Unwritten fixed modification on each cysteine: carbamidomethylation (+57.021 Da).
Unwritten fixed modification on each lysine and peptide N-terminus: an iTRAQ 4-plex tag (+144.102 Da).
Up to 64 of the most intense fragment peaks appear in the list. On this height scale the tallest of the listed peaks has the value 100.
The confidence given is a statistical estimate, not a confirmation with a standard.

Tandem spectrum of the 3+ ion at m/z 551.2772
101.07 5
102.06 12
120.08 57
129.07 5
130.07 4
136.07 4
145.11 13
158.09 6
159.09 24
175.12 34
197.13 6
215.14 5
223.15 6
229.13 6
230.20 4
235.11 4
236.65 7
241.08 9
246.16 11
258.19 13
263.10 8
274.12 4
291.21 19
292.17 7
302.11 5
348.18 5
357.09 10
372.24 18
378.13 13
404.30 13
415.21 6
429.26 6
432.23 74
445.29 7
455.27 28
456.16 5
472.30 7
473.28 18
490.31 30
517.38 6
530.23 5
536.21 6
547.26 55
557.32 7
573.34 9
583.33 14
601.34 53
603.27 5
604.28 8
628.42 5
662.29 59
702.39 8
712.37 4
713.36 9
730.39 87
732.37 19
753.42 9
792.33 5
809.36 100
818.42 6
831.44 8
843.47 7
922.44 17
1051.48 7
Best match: LNTQEIFDDWAR [0.99]
PTMs: only the fixed ones | Theoretical neutral mass: 1650.8124 Da | Precursor error: -1.6 ppm | Matched intensity: 78% | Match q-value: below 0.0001 | Source protein: Cytoplasmic dynein 1 heavy chain 1 (Dync1h1, Q9JHU4) | Order not fixed by the main ion series: none
Annotated peaks: 809.36 y6 | 730.39 b5 | 432.23 y3 | 662.29 y5 | 120.08 immonium F | 547.26 y4 | 601.34 b4 | 175.12 y1 | 455.27 b3-H2O | 159.09 immonium W | 372.24 b2 | 473.28 b3 | 922.44 y7 | 583.33 b4-H2O | 145.11 tag ion | 258.19 b1 | 378.13 internal-FDD | 102.06 immonium E | 246.16 y2 | 713.36 b5-NH3 | 573.34 a4 | 263.10 internal-FD | 702.39 a5 | 1051.48 y8 | 445.29 a3 | 843.47 b6 | 158.09 y1-NH3 | 229.13 y2-NH3 | 415.21 y3-NH3 | 101.07 immonium Q | 530.23 y4-NH3 | 302.11 internal-DW | 792.33 y6-NH3 | 274.12 internal-DW-CO | 235.11 internal-FD-CO | 712.37 b5-H2O | 230.20 a1

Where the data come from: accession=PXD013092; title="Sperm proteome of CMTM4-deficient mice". organism=Mus musculus. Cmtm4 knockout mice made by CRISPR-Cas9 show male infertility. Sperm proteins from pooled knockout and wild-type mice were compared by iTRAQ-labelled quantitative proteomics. Experimental condition: material: sperm; itraq mix: Cmtm4 knockout and wild type. Protease for the digest: trypsin. The data come from Q Exactive.